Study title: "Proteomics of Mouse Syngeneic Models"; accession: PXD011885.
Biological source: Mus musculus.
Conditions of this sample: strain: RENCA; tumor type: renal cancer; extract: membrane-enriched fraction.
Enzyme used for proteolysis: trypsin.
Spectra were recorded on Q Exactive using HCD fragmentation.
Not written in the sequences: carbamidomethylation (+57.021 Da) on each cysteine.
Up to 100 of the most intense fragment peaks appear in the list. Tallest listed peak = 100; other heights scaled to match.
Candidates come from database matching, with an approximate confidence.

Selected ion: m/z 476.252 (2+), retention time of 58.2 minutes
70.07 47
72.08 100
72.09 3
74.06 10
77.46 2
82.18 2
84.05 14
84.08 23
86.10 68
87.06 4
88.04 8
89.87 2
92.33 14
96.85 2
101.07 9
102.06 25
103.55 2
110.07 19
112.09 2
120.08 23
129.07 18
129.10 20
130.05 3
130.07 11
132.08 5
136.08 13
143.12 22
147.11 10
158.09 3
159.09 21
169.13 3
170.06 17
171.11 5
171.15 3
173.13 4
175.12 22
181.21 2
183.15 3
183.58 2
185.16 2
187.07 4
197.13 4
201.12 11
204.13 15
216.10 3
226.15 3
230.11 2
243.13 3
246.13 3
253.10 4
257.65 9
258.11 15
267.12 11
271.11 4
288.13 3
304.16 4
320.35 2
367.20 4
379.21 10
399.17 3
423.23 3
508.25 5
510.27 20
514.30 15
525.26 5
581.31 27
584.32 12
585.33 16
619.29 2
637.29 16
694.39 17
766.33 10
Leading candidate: AGELASFTR
Conf.: 0.99
PTMs: none
Formula: C41H66N12O14
Share of listed intensity explained: 34%
Backbone bonds with an ion: 6 of 8
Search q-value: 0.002
Stretches of unproven order: A1-G2, F7-T8
Identified fragments:
* 86.10 = imm(L/I)
* 581.31 = y_5
* 102.06 = imm(E)
* 120.08 = imm(F)
* 175.12 = y_1
* 510.27 = y_4
* 129.07 = b_2
* 694.39 = y_6
* 258.11 = b_3
* 84.05 = imm(E-H2O)
* 74.06 = imm(T)
* 101.07 = a_2
* 158.09 = y_1-NH3
* 423.23 = y_3
* 112.09 = imm(R-NH3)
* 230.11 = a_3